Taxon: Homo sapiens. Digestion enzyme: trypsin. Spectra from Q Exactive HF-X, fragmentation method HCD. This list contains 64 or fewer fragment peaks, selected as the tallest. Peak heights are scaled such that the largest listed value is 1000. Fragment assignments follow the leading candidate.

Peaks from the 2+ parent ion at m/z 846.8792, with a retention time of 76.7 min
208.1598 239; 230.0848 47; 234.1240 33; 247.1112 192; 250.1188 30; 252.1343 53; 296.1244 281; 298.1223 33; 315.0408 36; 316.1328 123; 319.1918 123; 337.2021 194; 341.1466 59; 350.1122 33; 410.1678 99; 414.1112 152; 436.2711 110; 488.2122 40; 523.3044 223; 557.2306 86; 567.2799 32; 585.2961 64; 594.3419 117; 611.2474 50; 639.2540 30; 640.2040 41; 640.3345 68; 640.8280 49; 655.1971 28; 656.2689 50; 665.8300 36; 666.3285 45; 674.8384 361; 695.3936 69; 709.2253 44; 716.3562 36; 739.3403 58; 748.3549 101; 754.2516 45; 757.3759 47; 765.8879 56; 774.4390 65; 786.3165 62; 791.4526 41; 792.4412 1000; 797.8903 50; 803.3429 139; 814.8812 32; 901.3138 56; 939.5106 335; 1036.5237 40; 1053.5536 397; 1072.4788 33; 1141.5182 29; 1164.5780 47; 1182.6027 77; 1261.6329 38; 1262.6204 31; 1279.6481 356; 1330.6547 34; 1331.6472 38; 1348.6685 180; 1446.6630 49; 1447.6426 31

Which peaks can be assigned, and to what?
208.16 (y2), 247.11 (b2), 315.04 (int(M[+15.9949]S[+79.9663])), 316.13 (b3-H3PO4), 319.19 (y3-H2O), 337.20 (y3), 341.15 (int(PEN)), 350.11 (b3-CH4SO), 414.11 (b3), 436.27 (y4), 488.21 (int(PENF)), 523.30 (y5), 594.34 (y6), 640.20 (b5), 640.33 (y12++), 656.27 (b6-H3PO4), 674.84 (y13-H3PO4++), 695.39 (y7), 748.35 (y14-H3PO4++), 754.25 (b6), 774.44 (y8-H2O), 792.44 (y8), 797.89 (precursor-H3PO4++), 803.34 (b7-H3PO4), 814.88 (precursor-CH4SO++), 901.31 (b7), 939.51 (y9), 1036.52 (y10-NH3), 1053.55 (y10), 1072.48 (b10-H3PO4), 1164.58 (y11-H2O), 1182.60 (y11), 1261.63 (y12-H2O), 1262.62 (y12-NH3), 1279.65 (y12), 1348.67 (y13-H3PO4), 1446.66 (y13)

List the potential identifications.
{"VM[+15.9949]S[+79.9663]PENFPTASVEGK[+4.0251]": "high"}

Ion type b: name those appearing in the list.
b2, b3, b5, b6 and b7.